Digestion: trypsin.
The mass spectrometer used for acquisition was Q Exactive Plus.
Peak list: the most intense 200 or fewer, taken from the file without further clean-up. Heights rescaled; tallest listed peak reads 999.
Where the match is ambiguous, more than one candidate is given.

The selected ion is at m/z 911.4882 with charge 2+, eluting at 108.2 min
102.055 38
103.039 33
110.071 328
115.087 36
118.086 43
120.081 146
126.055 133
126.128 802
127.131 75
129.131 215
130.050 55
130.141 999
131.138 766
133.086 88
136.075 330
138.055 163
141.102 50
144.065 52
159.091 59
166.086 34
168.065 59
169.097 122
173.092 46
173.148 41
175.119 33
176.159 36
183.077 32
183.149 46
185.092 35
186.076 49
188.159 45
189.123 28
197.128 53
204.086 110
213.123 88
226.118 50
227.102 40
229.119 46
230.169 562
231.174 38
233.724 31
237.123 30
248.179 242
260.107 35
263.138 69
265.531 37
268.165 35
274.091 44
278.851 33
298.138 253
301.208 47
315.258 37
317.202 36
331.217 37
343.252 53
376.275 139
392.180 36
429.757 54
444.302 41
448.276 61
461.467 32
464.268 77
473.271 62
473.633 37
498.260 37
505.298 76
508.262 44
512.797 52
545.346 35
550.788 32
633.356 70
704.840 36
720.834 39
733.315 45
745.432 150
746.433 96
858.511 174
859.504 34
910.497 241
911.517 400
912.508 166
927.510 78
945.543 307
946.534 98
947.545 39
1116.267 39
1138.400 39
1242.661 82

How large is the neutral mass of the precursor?
The expression (m/z − 1.00728) × 2 evaluates to 1820.962 Da.

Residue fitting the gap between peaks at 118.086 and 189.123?
Between the peaks lies a gap of 71.037, matching alanine (A), for which the residue mass is 71.037.

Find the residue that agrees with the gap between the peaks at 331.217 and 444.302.
The gap is 113.085, which matches leucine or isoleucine (L/I), residue mass 113.084.

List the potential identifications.
[+229.1629]-TITAELSPAEYVEAV
Conf.: firm

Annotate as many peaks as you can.
m/z 130.141: reporter
m/z 126.128: reporter
m/z 131.138: reporter
m/z 230.169: intact tag
m/z 136.075: immonium Y
m/z 945.543: b(7)
m/z 298.138: int PAE
m/z 129.131: reporter
m/z 858.511: b(6)
m/z 745.432: b(5)
m/z 746.433: b(5) 13C
m/z 1242.661: b(10)
m/z 127.131: reporter
m/z 118.086: y(1)
m/z 444.302: b(2)
m/z 231.174: intact tag 13C
m/z 102.055: immonium E
m/z 331.217: b(1)
m/z 392.180: int EYV
m/z 545.346: b(3)
m/z 189.123: y(2)

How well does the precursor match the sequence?
The computed m/z is 911.4878; the error is therefore +0.4 ppm.

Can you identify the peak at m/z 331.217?
What appears at m/z 331.217 is b(1), namely the first residue (T), charge 1+.